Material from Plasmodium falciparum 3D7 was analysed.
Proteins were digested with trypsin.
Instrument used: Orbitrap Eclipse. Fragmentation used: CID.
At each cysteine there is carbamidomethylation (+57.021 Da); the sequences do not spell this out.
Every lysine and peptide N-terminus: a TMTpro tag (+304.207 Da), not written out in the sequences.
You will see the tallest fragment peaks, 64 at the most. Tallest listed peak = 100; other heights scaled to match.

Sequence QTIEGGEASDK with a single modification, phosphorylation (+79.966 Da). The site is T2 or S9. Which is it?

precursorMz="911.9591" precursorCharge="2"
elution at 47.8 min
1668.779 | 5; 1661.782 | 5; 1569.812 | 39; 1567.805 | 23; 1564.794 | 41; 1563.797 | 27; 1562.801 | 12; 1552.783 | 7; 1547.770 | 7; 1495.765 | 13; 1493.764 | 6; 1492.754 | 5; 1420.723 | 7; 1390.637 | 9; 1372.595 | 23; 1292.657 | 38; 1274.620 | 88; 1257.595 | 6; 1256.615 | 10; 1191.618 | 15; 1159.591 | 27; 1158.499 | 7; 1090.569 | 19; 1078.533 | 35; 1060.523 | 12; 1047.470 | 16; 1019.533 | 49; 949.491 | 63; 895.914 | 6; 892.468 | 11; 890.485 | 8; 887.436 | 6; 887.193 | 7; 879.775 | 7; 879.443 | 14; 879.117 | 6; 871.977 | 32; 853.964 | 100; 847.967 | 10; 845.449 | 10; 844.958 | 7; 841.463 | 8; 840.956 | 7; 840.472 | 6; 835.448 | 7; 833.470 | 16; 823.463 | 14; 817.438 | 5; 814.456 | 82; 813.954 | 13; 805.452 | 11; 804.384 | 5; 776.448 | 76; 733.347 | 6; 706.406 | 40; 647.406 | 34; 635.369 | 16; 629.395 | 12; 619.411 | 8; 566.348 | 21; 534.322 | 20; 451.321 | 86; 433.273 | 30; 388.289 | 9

The site is S9, and the peptide is written QTIEGGEAS[+79.9663]DK. b3 at 647.406, b4 at 776.448 and b7 at 1019.533 can be matched with the modification on S9, but not with it on T2.

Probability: 0.99
Peak annotations: 433.273 b1 | 451.321 y1 | 534.322 b2 | 566.348 y2 | 619.411 a3 | 629.395 b3-H2O | 635.369 y3-H3PO4 | 647.406 b3 | 706.406 y4-H3PO4 | 733.347 y3 | 776.448 b4 | 804.384 y4 | 833.470 b5 | 835.448 y5-H3PO4 | 890.485 b6 | 892.468 y6-H3PO4 | 949.491 y7-H3PO4 | 1019.533 b7 | 1047.470 y7 | 1078.533 y8-H3PO4 | 1090.569 b8 | 1158.499 y8-H2O | 1159.591 b9-H3PO4 | 1191.618 y9-H3PO4 | 1274.620 b10-H3PO4 | 1292.657 y10-H3PO4 | 1372.595 b10 | 1390.637 y10